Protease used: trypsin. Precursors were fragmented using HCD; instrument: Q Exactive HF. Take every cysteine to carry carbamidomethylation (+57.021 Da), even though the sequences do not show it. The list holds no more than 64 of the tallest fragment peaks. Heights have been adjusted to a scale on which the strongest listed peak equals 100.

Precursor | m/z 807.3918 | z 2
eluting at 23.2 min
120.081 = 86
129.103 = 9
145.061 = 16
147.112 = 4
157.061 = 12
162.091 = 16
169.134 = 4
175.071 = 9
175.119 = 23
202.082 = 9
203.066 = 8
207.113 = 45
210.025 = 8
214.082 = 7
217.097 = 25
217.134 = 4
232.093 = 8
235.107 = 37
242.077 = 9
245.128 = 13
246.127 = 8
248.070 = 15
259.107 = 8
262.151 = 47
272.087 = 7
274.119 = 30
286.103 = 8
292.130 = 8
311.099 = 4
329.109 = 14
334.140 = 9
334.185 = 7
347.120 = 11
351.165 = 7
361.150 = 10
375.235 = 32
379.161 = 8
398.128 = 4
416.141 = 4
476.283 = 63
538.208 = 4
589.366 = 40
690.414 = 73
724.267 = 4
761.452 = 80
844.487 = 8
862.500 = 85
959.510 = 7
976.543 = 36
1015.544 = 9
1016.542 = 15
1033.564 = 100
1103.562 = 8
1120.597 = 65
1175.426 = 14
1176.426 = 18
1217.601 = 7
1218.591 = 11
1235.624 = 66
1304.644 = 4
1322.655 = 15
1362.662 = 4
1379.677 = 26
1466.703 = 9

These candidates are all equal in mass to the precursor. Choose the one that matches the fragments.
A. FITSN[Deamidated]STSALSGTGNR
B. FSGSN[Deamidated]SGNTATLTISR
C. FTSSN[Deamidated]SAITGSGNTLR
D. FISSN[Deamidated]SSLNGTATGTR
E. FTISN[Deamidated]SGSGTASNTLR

Answer: B
Totals of matched b and y ions: 2 for A, 18 for B, 3 for C, 2 for D and 2 for E.

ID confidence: almost certain, 99%
Assignments: 175.12 -> y_1; 262.15 -> y_2; 375.24 -> y_3; 476.28 -> y_4; 589.37 -> y_5; 690.41 -> y_6; 761.45 -> y_7; 862.50 -> y_8; 976.54 -> y_9; 1033.56 -> y_10; 1120.60 -> y_11; 1235.62 -> y_12; 1322.66 -> y_13; 1379.68 -> y_14; 1466.70 -> y_15; 235.11 -> b_2; 292.13 -> b_3; 379.16 -> b_4; 245.13 -> y_2-17; 844.49 -> y_8-18; 959.51 -> y_9-17; 1015.54 -> y_10-18; 1016.54 -> y_10-17; 1103.56 -> y_11-17; 1218.59 -> y_12-17; 1304.64 -> y_13-18; 1362.66 -> y_14-17; 217.10 -> b_2-18; 274.12 -> b_3-18; 361.15 -> b_4-18; 207.11 -> a_2; 351.17 -> a_4; 145.06 -> internal SG; 175.07 -> internal SN[Deamidated]-28; 203.07 -> internal SN[Deamidated]; 214.08 -> internal SGS-18; 232.09 -> internal SGS; 347.12 -> internal SGSN[Deamidated]; 120.08 -> Imm-F